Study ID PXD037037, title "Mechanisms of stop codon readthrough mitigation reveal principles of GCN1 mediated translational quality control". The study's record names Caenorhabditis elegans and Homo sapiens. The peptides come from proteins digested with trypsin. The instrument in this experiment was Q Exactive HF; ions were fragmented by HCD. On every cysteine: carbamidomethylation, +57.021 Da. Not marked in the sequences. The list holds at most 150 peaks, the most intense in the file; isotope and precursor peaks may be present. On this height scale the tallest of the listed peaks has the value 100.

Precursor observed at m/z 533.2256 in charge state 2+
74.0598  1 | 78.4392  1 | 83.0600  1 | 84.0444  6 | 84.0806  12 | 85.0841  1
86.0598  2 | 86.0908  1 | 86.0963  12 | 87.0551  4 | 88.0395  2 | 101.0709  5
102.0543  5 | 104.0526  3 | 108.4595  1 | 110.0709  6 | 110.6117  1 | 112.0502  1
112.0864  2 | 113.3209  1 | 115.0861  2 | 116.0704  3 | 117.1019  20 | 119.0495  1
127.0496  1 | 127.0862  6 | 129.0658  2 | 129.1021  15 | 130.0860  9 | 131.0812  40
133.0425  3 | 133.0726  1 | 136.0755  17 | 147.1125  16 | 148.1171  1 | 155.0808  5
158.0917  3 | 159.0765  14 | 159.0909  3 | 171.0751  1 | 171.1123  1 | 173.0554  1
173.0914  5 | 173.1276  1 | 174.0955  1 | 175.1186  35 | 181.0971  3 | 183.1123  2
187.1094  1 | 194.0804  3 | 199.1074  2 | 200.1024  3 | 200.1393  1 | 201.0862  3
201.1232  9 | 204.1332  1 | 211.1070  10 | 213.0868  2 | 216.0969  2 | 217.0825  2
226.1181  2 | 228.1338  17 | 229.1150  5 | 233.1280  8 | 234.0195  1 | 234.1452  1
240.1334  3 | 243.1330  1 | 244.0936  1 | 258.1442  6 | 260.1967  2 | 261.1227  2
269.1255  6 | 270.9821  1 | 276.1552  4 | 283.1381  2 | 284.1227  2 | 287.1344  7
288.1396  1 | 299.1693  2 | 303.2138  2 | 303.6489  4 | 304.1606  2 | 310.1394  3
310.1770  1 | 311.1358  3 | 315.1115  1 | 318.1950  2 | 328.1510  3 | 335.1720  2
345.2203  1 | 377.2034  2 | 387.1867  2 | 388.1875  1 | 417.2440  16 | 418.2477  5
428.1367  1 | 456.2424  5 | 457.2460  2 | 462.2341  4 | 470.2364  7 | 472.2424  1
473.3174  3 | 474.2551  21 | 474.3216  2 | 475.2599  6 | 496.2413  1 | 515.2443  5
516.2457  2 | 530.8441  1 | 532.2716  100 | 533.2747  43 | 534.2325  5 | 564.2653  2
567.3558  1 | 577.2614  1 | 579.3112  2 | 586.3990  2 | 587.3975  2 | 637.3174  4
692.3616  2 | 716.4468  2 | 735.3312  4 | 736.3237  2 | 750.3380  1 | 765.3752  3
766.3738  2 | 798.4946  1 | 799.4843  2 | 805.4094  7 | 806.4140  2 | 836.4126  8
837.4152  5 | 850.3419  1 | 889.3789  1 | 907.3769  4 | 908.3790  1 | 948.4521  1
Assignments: 147.1125 = y1 +K | 276.1552 = y2 +E | 462.2341 = y3 +W | 577.2614 = y4 +D | 735.3312 = y6 +GT | 907.3769 = y8 +GD | 159.0765 = b2 +SA | 216.0969 = b3 +G | 129.1021 = y1-H2O | 130.0860 = y1-NH3 | 258.1442 = y2-H2O | 131.0812 = a2 | 244.0936 = int. AGD | 74.0598 = immonium T | 84.0444 = immonium E-H2O | 84.0806 = immonium K-NH3 | 88.0395 = immonium D | 102.0543 = immonium E | 159.0909 = immonium W | 85.0841 = immonium K-NH3 isotope | 148.1171 = y1 isotope | 908.3790 = y8 isotope
Potential peptides: {"SAGDGTDWEK": 0.99}
PTMs: none
Chemical formula: C44H64N12O19
Matched intensity: 21%
Cleavages seen: 7 of 9
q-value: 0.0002
Protein match: Striatin (STRN, O43815)
Protein's organism: Homo sapiens
Precursor neutral mass: 1064.437 Da
Probably co-isolated: VQAGAYPTEK/2 at m/z 532.27, with 228.1338 = b2 | 299.1693 = b3 | 377.2034 = y3 | 474.2551 = y4 | 637.3174 = y5 | 765.3752 = y7 | 836.4126 = y8